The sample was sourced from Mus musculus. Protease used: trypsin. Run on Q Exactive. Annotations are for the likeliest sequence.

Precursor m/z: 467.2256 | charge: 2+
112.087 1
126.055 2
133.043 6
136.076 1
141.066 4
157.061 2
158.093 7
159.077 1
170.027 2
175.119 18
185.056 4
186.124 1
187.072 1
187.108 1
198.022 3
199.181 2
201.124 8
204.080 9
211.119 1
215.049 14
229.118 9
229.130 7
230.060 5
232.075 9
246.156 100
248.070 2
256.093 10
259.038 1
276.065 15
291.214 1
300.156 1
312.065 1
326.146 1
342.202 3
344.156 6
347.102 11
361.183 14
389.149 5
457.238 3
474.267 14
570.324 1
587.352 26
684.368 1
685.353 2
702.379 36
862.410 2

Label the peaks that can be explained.
y2 246.156
y6 702.379
y5 587.352
y1 175.119
internal C(cam)D 276.065
y3 361.183
y4 474.267
b3 347.102
b2 232.075
a2 204.080
internal DL 229.118
internal DL-28 201.124
y2-17 229.130
y1-17 158.093
C(cam) immonium 133.043
y3-17 344.156
internal C(cam)DL 389.149
y4-17 457.238
internal DLL 342.202
y7 862.410
y6-17 685.353
internal C(cam)D-28 248.070
internal DA 187.072
y6-18 684.368
internal DA-28 159.077
R-17 immonium 112.087
y5-17 570.324
internal LDA 300.156

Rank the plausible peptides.
AC(cam)DLLDAR
Posterior probability: 99%
Lower-ranked matches: none close

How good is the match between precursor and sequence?
Taking 467.2266 as the calculated m/z, the error equals -2.1 ppm.

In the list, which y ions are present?
y1, y2, y3, y4, y5, y6 and y7.